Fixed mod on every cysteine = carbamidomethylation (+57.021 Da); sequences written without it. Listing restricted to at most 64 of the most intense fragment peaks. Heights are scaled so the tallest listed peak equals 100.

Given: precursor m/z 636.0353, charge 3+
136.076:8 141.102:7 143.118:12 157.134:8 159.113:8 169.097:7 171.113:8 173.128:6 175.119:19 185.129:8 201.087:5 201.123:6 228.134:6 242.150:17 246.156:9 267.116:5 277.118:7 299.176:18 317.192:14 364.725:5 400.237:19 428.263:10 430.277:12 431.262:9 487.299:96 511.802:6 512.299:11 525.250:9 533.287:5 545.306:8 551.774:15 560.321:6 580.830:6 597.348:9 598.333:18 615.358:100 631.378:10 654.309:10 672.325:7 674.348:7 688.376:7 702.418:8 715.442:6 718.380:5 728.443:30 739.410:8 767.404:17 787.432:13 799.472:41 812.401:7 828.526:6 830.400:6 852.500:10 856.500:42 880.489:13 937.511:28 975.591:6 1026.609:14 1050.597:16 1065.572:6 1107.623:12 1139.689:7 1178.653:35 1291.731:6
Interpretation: GTTSLGHIIGIGAIQGLAAR, probability 0.99
Modifications: none
Elemental formula: C83H144N26O25
Monoisotopic mass: 1905.0796 Da
Precursor error: +2.3 ppm
Intensity explained: 70%
Cleavages seen: 12 of 19
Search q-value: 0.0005
Measured neutral mass: 1905.084 Da
Cleavage: one end was not made by the enzyme
Labelled peaks: 615.358 [y6], 487.299 [y5], 856.500 [y9], 799.472 [y8], 1178.653 [b13], 728.443 [y7], 937.511 [b10], 175.119 [y1], 598.333 [y6-NH3], 767.404 [b8], 242.150 [internal IQ], 1050.597 [b11], 317.192 [y3], 1026.609 [y11], 880.489 [b9], 143.118 [internal LG-CO], 1107.623 [b12], 430.277 [y4], 852.500 [a9], 246.156 [y2], 157.134 [internal AI-CO], 545.306 [b12-H2O++], 739.410 [a8], 185.129 [internal AI], 171.113 [internal LG], 1139.689 [y12], 201.123 [internal SL], 173.128 [internal SL-CO], 228.134 [internal GIG], 1291.731 [b14], 580.830 [b13-H2O++], 364.725 [y7++]

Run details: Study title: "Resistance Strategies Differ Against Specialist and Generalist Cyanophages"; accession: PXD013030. The sample: organism: Synechococcus; treatment: cyanophage infection. Digested with trypsin. Spectra were recorded on Q Exactive using HCD fragmentation.